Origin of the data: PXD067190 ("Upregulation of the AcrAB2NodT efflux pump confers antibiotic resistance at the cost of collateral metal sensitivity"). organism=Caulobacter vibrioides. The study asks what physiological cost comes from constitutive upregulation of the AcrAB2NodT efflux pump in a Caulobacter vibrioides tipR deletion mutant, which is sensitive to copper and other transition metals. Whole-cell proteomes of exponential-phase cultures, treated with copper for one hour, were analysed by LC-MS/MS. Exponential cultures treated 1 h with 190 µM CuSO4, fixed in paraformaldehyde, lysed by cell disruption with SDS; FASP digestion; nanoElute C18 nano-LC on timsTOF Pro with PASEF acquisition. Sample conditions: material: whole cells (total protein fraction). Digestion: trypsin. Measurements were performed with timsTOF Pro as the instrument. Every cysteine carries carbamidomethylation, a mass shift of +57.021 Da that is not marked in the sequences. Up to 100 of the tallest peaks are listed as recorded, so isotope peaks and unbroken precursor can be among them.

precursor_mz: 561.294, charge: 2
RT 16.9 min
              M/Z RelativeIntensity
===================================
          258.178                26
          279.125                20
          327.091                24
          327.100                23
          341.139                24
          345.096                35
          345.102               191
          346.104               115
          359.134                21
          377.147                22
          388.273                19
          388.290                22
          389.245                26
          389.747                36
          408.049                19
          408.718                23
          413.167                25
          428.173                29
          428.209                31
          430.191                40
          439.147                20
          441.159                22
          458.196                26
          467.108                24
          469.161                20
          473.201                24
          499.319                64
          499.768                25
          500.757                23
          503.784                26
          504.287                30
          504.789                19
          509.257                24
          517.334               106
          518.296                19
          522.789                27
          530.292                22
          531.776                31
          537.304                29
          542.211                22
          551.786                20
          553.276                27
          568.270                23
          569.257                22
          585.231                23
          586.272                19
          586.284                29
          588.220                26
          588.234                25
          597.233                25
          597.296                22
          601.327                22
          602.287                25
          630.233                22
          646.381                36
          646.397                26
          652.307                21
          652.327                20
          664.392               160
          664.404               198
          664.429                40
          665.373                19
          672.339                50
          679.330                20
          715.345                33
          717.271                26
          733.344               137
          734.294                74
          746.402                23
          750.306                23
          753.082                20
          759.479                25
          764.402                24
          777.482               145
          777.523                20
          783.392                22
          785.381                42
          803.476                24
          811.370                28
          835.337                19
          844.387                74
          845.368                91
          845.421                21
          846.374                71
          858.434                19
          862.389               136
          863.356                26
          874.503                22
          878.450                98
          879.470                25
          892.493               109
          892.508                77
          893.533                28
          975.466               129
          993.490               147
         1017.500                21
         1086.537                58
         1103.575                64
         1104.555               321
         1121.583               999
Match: DNDLFELKK 99%
Modified residues: none | Chemical formula: C50H80N12O17 | Bonds covered: 7 of 8 | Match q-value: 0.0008 | Stretches of unproven order: L7-K8
Labelled peaks: 388.290 y3, 517.334 y4, 664.404 y5, 777.482 y6, 389.245 y6(2+), 892.508 y7, 503.784 y8(2+), 345.102 b3, 734.294 b6, 975.466 b8, 258.178 y2-17, 499.319 y4-18, 759.479 y6-18, 874.503 y7-18, 327.091 b3-18, 441.159 b4-17, 717.271 b6-17, 1121.583 precursor, 518.296 FELK internal, 504.287 y8(2+) M+1, 504.789 y8(2+) M+2